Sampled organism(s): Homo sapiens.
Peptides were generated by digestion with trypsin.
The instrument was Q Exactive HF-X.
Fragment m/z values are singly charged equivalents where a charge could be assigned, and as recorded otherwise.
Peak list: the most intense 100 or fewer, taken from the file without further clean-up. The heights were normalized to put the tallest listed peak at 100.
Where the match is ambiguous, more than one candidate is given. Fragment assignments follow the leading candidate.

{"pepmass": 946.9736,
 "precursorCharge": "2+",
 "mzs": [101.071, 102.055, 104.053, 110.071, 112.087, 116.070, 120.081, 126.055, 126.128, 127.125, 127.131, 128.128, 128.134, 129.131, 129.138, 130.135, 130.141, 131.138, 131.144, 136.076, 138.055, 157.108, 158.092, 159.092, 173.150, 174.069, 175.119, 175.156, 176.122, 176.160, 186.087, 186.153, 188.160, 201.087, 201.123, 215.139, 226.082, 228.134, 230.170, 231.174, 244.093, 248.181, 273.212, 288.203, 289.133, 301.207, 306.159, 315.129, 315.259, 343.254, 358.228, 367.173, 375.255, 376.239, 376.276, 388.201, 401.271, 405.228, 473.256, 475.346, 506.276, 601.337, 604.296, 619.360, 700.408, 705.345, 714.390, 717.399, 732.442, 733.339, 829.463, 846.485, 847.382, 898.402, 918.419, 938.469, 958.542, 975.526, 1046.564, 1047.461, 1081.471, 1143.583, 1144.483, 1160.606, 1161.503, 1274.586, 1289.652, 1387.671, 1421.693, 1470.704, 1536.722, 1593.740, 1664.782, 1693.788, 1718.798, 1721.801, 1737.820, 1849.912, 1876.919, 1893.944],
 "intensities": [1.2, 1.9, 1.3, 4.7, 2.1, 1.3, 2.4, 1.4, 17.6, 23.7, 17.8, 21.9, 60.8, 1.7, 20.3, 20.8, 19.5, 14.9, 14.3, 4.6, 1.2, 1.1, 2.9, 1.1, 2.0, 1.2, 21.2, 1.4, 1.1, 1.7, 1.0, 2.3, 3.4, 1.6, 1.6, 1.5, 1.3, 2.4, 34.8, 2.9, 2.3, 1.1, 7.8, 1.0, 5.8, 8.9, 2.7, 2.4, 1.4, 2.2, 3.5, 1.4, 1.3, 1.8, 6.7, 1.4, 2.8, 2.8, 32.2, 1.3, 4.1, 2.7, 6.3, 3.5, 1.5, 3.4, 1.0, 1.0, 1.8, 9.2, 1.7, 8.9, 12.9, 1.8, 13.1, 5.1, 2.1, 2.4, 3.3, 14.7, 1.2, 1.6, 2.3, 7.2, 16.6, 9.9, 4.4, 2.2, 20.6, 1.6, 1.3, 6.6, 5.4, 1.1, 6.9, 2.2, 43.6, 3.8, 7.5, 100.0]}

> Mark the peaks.
  102.055 imm. E
  104.053 imm. M
  112.087 imm. R-NH3
  126.128 reporter ion
  127.125 reporter ion
  127.131 reporter ion
  128.128 reporter ion
  128.134 reporter ion
  129.131 reporter ion
  129.138 reporter ion
  130.135 reporter ion
  130.141 reporter ion
  131.138 reporter ion
  131.144 reporter ion
  157.108 y1-H2O
  158.092 y1-NH3
  175.119 y1
  176.122 y1 M+1
  186.087 int(NA)
  201.087 int(AE)
  201.123 int(TV)
  215.139 int(LT)
  226.082 int(EN-H2O)
  228.134 int(NI)
  230.170 tag ion
  231.174 tag ion M+1
  244.093 int(EN)
  273.212 a1
  289.133 y2-NH3
  301.207 b1
  306.159 y2
  315.129 int(ENA)
  358.228 b2
  388.201 y3-NH3
  405.228 y3
  473.256 b3
  506.276 y4
  604.296 b4
  619.360 y5
  705.345 a5
  732.442 y6
  733.339 b5
  829.463 y7-NH3
  846.485 y7
  847.382 b6
  918.419 b7
  975.526 y8
  1046.564 y9
  1047.461 b8
  1143.583 y10-NH3
  1144.483 b9-NH3
  1160.606 y10
  1161.503 b9
  1274.586 b10
  1289.652 y11
  1387.671 b11
  1470.704 b12-H2O

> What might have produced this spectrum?
(tmt)-AGDMENAENILTVMR (0.99)

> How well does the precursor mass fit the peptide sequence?
By calculation the m/z is 946.9740, which means an error of -0.4 ppm.

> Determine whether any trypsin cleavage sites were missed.
None were missed.